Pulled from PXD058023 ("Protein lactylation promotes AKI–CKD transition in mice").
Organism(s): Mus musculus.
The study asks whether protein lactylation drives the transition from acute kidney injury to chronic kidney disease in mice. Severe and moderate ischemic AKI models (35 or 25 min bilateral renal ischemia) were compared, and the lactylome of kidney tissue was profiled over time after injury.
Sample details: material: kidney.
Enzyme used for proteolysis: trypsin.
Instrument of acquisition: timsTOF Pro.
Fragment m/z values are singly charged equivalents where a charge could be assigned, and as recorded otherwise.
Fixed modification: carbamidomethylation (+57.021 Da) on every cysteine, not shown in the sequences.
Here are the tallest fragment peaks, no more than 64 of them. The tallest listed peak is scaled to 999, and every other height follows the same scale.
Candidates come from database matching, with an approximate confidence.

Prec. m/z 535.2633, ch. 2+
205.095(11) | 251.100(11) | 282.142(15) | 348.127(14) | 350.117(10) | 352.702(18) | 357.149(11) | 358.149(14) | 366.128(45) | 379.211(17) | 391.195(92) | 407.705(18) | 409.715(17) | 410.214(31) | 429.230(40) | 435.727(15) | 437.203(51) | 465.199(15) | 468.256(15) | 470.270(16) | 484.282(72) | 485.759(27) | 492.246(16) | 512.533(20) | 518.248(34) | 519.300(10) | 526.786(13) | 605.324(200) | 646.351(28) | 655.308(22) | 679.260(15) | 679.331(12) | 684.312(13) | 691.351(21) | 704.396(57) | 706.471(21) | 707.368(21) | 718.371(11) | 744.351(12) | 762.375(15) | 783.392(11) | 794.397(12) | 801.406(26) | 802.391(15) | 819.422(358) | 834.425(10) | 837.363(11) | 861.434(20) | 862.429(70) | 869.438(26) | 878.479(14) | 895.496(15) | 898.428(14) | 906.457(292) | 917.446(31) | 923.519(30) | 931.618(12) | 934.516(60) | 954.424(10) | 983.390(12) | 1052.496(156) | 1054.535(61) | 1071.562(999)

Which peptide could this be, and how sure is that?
{"YSDVK(+86.04)SER": "90%"}

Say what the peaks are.
251.100 = b2+, 352.702 = y5++, 366.128 = b3+, 391.195 = y3+, 410.214 = y6++, 437.203 = a4+, 465.199 = b4+, 605.324 = y4+, 679.331 = b5+, 704.396 = y5+, 801.406 = y6-H2O+, 802.391 = y6-NH3+, 819.422 = y6+, 906.457 = y7+

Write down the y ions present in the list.
y3, y4, y5, y6 and y7.

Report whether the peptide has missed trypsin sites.
The peptide contains none.

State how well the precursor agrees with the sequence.
The error is +3.1 ppm relative to the theoretical m/z of 535.2617.